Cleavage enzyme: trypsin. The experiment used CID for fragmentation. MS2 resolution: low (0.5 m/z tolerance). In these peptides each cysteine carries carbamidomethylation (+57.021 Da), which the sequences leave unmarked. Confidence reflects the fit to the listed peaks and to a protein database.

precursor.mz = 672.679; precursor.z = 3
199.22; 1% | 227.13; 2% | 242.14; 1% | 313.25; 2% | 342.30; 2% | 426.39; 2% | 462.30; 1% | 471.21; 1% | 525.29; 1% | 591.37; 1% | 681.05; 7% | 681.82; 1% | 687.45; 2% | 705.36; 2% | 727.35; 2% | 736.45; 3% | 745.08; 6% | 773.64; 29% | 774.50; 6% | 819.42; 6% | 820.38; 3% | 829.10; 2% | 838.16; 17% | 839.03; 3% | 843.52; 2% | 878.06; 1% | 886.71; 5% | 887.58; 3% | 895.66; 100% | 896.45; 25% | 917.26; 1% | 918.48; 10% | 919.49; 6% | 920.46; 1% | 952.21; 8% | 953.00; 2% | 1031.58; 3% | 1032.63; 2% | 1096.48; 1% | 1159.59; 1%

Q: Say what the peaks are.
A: 687.45 y6; 843.52 y8 +GV; 681.05 y13++; 745.08 y14++ +Q; 773.64 y15++ +G; 838.16 y16++ +E; 895.66 y17++ +D; 952.21 y18++ +L; 727.35 b7; 829.10 y16-H2O++

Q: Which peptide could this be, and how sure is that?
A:
#1 LLDEGQAGDNCGVLLRGTK [secure, 99%]